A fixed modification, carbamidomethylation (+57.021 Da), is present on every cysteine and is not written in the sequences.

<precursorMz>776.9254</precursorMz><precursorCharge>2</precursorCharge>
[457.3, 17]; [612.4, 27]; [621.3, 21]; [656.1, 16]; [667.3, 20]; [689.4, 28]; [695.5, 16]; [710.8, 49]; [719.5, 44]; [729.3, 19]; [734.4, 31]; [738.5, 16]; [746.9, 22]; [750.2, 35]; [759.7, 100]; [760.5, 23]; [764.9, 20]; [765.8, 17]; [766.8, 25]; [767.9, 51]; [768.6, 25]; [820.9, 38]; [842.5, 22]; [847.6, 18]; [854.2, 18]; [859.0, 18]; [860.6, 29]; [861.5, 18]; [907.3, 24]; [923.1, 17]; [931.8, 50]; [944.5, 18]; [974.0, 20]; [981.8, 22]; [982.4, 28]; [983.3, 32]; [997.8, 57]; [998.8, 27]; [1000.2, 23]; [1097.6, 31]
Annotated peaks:
- y7, 759.7
- y9, 997.8
- p-H2O^2, 767.9
- y13^2, 719.5
- y8, 860.6
- y6, 612.4
- y9 iso1, 998.8
- y7 iso1, 760.5
- y8-H2O, 842.5
- y8 iso1, 861.5
- b4, 457.3
Shortlist:
#1 DQNVVHTFPLGIGR (0.90)
Modified residues: none; Share of listed intensity explained: 37%; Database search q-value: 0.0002; Neutral mass: 1551.836 Da; Order not shown by the fragments: Q2-V4, P9-R14

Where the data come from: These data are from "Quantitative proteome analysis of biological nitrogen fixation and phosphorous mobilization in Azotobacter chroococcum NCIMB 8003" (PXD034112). Recorded for this sample: organism: Azotobacter chroococcum; strain: NCIMB 8003; material: cells. Digested with trypsin. Fragmentation: CID; instrument: Orbitrap Fusion. Fragment tolerance: 0.5 m/z.